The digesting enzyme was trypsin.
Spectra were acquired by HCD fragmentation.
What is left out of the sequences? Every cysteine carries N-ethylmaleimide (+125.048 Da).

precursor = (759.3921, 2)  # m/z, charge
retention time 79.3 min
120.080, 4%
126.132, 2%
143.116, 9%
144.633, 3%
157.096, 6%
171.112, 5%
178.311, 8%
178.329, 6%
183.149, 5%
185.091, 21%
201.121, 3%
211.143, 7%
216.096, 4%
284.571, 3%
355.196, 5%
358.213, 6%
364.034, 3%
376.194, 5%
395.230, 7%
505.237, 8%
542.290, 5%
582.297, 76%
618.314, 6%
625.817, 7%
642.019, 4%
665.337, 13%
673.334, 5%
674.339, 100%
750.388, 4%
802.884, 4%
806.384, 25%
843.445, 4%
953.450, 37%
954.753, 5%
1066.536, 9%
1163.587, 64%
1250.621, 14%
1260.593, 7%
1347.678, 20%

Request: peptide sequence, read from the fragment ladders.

The precursor is at m/z 759.3921, its charge is 2+, and its neutral mass is 1516.770 Da.

y fragments, read from the C-terminus, starting with one water and one proton (19.018):
y 376.194: +357.176 = an unassigned stretch
y 505.237: +129.043 = E
y 618.314: +113.077 = L/I
y 806.384: +188.070 = a gap, perhaps G + M, or S + T
y 953.450: +147.066 = F
y 1066.536: +113.086 = L/I
y 1163.587: +97.051 = P
y 1250.621: +87.034 = S
y 1347.678: +97.057 = P
MH+ - last y ion: 170.10 = a gap, perhaps A + V, or G + L/I

Beginning at a proton (1.007), read the b ions from the N-terminus:
b2 171.112: +170.105 = a gap, perhaps A + V, or G + L/I
b4 355.196: +184.084 = a gap, perhaps P + S
b 843.445: +488.249 = an unassigned stretch

The complement of y 806.384 lies 131.04 from b 843.445: M
The complement of y 618.314 lies 57.03 from b 843.445: G

So far the sequence reads [170.105 Da]PSPLFMGLE[357.176 Da], with masses in place of the unread parts. L = Leu or Ile.

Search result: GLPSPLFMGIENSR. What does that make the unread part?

170.105 Da is GL, whose residues add up to 170.106.
357.176 Da is NSR, whose residues add up to 357.176.
Peptide mass: 1516.771 Da (calculated).

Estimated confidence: secure
Marked peaks: 120.080 (immonium F), 143.116 (a2), 157.096 (int. PS-CO), 171.112 (b2), 183.149 (int. LP-CO), 185.091 (int. PS), 211.143 (int. LP), 355.196 (b4), 358.213 (int. PLF), 376.194 (y3), 395.230 (int. LPSP), 505.237 (y4), 582.297 (y10++), 618.314 (y5), 625.817 (y11++), 665.337 (y12-H2O++), 673.334 (int. PSPLFM), 674.339 (y12++), 750.388 (p-H2O++), 806.384 (y7), 843.445 (b8), 953.450 (y8), 1066.536 (y9), 1163.587 (y10), 1250.621 (y11), 1347.678 (y12)